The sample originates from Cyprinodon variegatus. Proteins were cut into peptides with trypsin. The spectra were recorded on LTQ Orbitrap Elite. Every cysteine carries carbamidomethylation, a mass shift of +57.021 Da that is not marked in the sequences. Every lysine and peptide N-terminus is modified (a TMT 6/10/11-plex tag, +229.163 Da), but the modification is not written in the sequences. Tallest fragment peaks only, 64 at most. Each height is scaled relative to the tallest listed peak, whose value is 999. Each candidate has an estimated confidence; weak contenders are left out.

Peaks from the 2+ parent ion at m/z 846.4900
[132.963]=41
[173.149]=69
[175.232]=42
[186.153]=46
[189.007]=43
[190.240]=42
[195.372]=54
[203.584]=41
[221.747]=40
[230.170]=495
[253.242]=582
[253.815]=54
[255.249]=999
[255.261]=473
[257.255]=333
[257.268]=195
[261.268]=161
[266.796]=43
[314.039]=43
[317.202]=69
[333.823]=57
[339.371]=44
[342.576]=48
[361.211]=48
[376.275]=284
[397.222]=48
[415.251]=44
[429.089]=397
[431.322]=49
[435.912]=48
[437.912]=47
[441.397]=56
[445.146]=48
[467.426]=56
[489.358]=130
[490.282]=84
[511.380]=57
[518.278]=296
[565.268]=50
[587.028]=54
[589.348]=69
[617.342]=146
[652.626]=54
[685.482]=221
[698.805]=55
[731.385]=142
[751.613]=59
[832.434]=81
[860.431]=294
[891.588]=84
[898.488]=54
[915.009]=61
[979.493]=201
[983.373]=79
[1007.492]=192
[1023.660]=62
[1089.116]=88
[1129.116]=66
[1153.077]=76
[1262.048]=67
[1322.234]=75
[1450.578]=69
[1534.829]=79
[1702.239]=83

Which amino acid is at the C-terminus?
K (lysine).

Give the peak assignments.
376.275 [y1]; 489.358 [y2]; 685.482 [y4]; 317.202 [b1]; 518.278 [b3]; 617.342 [b4]; 731.385 [b5]; 860.431 [b6]; 1007.492 [b7]; 490.282 [a3]; 589.348 [a4]; 832.434 [a6]; 230.170 [whole tag]

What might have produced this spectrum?
SSNVNEFPVLK
Assignment confidence: 0.99

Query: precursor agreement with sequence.
Referenced to the computed m/z of 846.4903, the error is -0.3 ppm.